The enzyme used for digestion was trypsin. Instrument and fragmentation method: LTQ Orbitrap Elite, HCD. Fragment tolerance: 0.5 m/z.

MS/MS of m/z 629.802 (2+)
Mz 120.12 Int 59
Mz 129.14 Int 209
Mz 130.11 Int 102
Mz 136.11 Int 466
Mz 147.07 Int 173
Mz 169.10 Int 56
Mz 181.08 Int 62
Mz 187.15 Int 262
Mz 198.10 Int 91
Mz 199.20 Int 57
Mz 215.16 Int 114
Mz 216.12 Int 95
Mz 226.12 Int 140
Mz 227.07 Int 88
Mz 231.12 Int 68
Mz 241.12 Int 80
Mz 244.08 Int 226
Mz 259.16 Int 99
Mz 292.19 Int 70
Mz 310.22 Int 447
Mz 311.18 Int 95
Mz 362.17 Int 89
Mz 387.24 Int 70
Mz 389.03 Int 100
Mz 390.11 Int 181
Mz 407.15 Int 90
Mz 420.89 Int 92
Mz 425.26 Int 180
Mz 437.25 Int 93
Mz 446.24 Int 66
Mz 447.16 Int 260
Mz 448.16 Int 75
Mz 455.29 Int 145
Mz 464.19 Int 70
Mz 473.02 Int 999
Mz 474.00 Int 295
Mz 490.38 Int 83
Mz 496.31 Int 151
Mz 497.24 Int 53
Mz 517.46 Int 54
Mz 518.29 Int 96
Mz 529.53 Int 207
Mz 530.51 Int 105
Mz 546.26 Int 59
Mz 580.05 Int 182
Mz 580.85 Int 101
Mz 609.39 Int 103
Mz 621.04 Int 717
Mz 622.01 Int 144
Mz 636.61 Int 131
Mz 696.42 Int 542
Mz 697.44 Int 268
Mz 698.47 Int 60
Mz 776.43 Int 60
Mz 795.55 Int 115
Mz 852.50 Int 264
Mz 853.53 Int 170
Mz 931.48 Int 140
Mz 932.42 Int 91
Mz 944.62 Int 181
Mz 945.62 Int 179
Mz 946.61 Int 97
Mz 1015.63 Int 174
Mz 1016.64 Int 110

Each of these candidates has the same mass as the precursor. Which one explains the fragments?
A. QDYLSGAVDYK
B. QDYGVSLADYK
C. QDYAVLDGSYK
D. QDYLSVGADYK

Answer: B (QDYGVSLADYK). b and y ions with a match: 7 for A, 12 for B, 6 for C and 8 for D.

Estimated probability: 0.99
What each peak is:
129.14 y1-H2O
136.11 Imm-Y
147.07 y1
226.12 b2-H2O
244.08 b2
292.19 y2-H2O
310.22 y2
390.11 b3-NH3
407.15 b3
425.26 y3
446.24 b4-H2O
447.16 b4-NH3
448.16 b4-NH3 isotope
464.19 b4
496.31 y4
497.24 y4 isotope
546.26 b5-NH3
609.39 y5
621.04 p-H2O 2+
696.42 y6
697.44 y6 isotope
795.55 y7
852.50 y8
853.53 y8 isotope
931.48 b9-H2O
1015.63 y9
1016.64 y9 isotope